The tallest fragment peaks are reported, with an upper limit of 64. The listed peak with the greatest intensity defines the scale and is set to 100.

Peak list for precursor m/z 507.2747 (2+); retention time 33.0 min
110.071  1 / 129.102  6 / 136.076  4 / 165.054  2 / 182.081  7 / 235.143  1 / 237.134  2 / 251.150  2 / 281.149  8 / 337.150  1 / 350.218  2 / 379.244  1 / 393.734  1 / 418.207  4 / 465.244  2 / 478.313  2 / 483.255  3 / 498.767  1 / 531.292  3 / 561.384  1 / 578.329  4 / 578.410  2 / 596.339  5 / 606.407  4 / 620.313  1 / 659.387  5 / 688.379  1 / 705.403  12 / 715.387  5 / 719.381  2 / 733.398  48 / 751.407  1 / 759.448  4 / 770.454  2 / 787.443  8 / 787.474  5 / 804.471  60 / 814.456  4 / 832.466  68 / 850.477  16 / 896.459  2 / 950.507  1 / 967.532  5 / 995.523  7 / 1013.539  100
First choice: (pyro)-QDKKIHVY, 0.99
Molecular formula: C47H72N12O13
Calculated mass: 1012.5342 Da
Mass error: +0.7 ppm
Explained intensity: 84%
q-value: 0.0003
Source protein: 14 kDa phosphohistidine phosphatase (PHPT1, Q9NRX4)
Neutral mass: 1012.535 Da
Order not shown by the fragments: Q1-D2
Peak annotations: imm H (110.071), imm Y (136.076), y1 (182.081), internal HV (237.134), internal IH (251.150), y2 (281.149), b3-H2O (337.150), internal IHV (350.218), internal KIH (379.244), y3 (418.207), b4-H2O (465.244), internal KIHV (478.313), b4 (483.255), y4 (531.292), b5-H2O (578.329), b5 (596.339), y5 (659.387), a6 (705.403), b6-H2O (715.387), b6 (733.398), y6-NH3 (770.454), y6 (787.474), a7 (804.471), b7-H2O (814.456), b7 (832.466), p (1013.539)

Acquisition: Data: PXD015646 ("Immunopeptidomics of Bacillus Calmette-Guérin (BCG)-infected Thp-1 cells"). The sample: organism: Homo sapiens infected with Mycobacterium bovis BCG; strain: THP-1; material: macrophage-like cells (PMA-differentiated); treatment: infection with BCG-GFP; extract: HLA class I-bound peptides (W6/32 immunoprecipitation); fraction: pooled odd HPLC fractions. The analysis was done without digesting the sample with a protease. The spectra were recorded on Orbitrap Fusion Lumos.